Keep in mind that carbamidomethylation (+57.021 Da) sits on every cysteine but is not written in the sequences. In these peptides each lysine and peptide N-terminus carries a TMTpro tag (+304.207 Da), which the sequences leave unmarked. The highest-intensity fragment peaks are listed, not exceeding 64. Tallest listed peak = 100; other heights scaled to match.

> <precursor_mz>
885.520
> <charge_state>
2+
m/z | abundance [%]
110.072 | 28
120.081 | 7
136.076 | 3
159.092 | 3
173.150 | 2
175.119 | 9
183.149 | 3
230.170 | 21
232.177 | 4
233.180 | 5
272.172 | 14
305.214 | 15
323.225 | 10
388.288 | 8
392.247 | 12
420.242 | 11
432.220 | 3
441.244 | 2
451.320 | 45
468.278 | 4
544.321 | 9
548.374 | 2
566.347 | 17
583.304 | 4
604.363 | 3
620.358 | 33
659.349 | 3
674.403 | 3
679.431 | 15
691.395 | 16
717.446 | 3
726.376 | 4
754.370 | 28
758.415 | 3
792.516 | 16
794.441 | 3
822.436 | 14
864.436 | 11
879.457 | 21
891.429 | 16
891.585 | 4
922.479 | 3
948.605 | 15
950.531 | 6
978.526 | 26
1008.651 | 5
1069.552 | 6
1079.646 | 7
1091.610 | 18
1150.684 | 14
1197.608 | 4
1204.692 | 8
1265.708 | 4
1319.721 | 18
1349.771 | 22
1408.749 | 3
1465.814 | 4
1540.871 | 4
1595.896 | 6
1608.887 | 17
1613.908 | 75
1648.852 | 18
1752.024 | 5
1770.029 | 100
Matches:
* SLDAMGVLLDK [confident]
Modifications: only the fixed ones
Theoretical neutral mass: 1769.0254 Da
Explained intensity: 52%
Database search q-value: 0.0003
From protein: Pre-B-cell leukemia transcription factor-interacting protein 1 (PBXIP1, A0A9F2RAF1)
Position in protein: 254-264
Species: Python bivittatus
Ion assignments:
451.32 y1
566.35 y2
679.43 y3
792.52 y4
891.59 y5
948.61 y6
1079.65 y7
1150.68 y8
1265.71 y9
392.25 b1
620.36 b3
691.40 b4
822.44 b5
879.46 b6
978.53 b7
1091.61 b8
1204.69 b9
1319.72 b10
794.44 a5
950.53 a7
1770.03 p
305.21 intact tag

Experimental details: The specimen is from Python bivittatus. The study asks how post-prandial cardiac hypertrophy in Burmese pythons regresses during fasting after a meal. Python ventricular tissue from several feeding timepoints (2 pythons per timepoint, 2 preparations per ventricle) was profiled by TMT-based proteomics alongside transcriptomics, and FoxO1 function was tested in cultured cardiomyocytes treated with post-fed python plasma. Experimental condition: material: heart ventricle tissue; mixed: pooled feeding timepoints (TMT multiplex). Protease: trypsin. The peptides were measured on Q Exactive HF-X. Fragment peaks have been charge-reduced to 1+ wherever their charge could be determined.